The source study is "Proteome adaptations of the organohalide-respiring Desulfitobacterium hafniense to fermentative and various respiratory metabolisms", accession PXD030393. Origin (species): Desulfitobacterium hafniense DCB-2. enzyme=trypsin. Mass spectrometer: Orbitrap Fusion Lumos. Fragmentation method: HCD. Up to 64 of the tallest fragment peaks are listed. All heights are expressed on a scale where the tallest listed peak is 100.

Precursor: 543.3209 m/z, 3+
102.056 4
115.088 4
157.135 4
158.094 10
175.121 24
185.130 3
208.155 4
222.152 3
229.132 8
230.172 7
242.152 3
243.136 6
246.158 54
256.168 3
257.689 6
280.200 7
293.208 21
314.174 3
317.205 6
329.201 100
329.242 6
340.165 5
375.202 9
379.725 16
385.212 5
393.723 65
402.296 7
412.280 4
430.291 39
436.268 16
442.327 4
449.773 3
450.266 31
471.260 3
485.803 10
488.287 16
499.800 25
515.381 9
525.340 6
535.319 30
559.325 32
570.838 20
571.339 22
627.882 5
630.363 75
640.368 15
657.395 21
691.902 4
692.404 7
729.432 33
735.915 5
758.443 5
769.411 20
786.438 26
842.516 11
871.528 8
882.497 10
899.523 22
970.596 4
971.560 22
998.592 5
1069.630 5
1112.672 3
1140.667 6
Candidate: [+229.1629]-RGVDELVAALEAR
Estimated probability: 0.99
Theoretical neutral mass: 1626.9256 Da
Bonds covered: 10 of 12
Source protein: ATP-dependent RNA helicase CshA (Dhaf_3118, B8G080)
Organism: Desulfitobacterium hafniense
Marked peaks:
* 175.121 = y1
* 246.158 = y2
* 375.202 = y3
* 488.287 = y4
* 559.325 = y5
* 630.363 = y6
* 729.432 = y7
* 842.516 = y8
* 971.560 = y9
* 222.152 = b2(2+)
* 657.395 = b4
* 329.201 = b4(2+)
* 786.438 = b5
* 393.723 = b5(2+)
* 899.523 = b6
* 450.266 = b6(2+)
* 998.592 = b7
* 499.800 = b7(2+)
* 1069.630 = b8
* 535.319 = b8(2+)
* 1140.667 = b9
* 570.838 = b9(2+)
* 691.902 = b11(2+)
* 158.094 = y1-NH3
* 229.132 = y2-NH3
* 471.260 = y4-NH3
* 525.340 = b3-NH3
* 640.368 = b4-NH3
* 769.411 = b5-NH3
* 385.212 = b5-NH3(2+)
* 882.497 = b6-NH3
* 758.443 = a5
* 871.528 = a6
* 970.596 = a7
* 1112.672 = a9
* 157.135 = internal-AL-CO
* 185.130 = internal-AL
* 242.152 = internal-VAA
* 243.136 = internal-EL
* 256.168 = internal-AAL
* 314.174 = internal-ALE
* 102.056 = immonium E
* 230.172 = cleaved tag
* 571.339 = b9(2+)+i